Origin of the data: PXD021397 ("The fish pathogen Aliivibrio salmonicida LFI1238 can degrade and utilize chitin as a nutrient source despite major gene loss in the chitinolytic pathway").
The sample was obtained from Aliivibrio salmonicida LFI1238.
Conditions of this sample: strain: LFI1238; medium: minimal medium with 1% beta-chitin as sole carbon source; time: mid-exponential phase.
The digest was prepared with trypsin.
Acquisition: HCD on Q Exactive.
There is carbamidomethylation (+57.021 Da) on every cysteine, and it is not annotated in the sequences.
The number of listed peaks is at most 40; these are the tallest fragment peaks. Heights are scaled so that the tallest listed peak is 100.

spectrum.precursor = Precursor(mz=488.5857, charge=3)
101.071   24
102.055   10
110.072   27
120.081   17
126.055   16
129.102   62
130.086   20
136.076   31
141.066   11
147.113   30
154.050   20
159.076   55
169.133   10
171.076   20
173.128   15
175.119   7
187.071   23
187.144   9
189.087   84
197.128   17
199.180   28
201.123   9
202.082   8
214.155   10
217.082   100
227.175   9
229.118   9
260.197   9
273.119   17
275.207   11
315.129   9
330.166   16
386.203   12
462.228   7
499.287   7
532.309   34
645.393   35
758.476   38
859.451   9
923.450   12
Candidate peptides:
#1 DAQIIDSLM[Oxidation]GEKK (90%)
Matched intensity: 30%
Protein: Polyribonucleotide nucleotidyltransferase (pnp, B6ENE6)
Protein positions: 362-374
Protein's organism: Aliivibrio salmonicida
Measured neutral mass: 1462.735 Da
Residues the ladder does not order: D1-A2, D6-E11
Marked peaks:
101.071   24 "Imm-Q"
102.055   10 "Imm-E"
110.072   27 "n/a"
120.081   17 "n/a"
126.055   16 "n/a"
129.102   62 "y(1)-H2O"
130.086   20 "y(1)-NH3"
136.076   31 "n/a"
141.066   11 "n/a"
147.113   30 "y(1)"
154.050   20 "n/a"
159.076   55 "a(2)"
169.133   10 "n/a"
171.076   20 "n/a"
173.128   15 "n/a"
175.119   7 "n/a"
187.071   23 "b(2)"
187.144   9 "n/a"
189.087   84 "n/a"
197.128   17 "n/a"
199.180   28 "n/a"
201.123   9 "n/a"
202.082   8 "n/a"
214.155   10 "n/a"
217.082   100 "n/a"
227.175   9 "n/a"
229.118   9 "n/a"
260.197   9 "n/a"
273.119   17 "n/a"
275.207   11 "y(2)"
315.129   9 "b(3)"
330.166   16 "n/a"
386.203   12 "n/a"
462.228   7 "y(8)++"
499.287   7 "n/a"
532.309   34 "n/a"
645.393   35 "n/a"
758.476   38 "n/a"
859.451   9 "y(8)-CH4SO"
923.450   12 "y(8)"
Probably co-isolated: SELLSNALK [z=2] - 217.082 b(2), 260.197 y(2), 330.166 b(3), 532.309 y(5), 645.393 y(6), 758.476 y(7)